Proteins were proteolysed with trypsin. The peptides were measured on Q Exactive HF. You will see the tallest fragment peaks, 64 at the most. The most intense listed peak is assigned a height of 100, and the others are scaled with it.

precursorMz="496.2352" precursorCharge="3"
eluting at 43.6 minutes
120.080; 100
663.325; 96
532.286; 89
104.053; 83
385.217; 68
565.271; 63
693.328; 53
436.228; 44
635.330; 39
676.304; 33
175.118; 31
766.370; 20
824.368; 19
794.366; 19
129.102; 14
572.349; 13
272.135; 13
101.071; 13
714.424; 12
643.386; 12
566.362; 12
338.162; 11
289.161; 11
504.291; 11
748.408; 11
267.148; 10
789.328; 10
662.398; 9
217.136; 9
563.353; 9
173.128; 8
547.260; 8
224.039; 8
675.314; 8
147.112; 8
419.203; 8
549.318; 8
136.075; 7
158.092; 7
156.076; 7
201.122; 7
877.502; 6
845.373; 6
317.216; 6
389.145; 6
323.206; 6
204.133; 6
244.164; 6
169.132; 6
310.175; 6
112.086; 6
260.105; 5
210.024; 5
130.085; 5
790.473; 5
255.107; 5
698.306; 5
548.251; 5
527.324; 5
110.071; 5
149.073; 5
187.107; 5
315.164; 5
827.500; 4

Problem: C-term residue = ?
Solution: Arginine (R)

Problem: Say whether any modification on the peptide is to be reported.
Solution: Nope.

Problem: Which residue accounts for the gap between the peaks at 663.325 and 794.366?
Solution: Observed difference: 131.041. Matching residue: methionine (M). Residue mass: 131.040.

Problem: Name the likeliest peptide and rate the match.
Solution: RLDFMMQEFNR, probability 99%

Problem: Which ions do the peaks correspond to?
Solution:
immonium Q	101.071
immonium M	104.053
immonium R-NH3	112.086
immonium F	120.080
y1-NH3	158.092
y1	175.118
internal MQ	260.105
y2-NH3	272.135
y2	289.161
y5-H2O++	338.162
b3	385.217
internal MQE	389.145
y3-NH3	419.203
y3	436.228
a4	504.291
b4	532.286
y4-H2O	547.260
y4	565.271
a5	635.330
b5	663.325
y5-H2O	675.314
y5-NH3	676.304
y5	693.328
a6	766.370
b6	794.366
y6	824.368
Looks chimeric with: QHLGIILAAGQVLR/3 at m/z 496.97, with y5 572.349, y6 643.386, b6 662.398, y7 714.424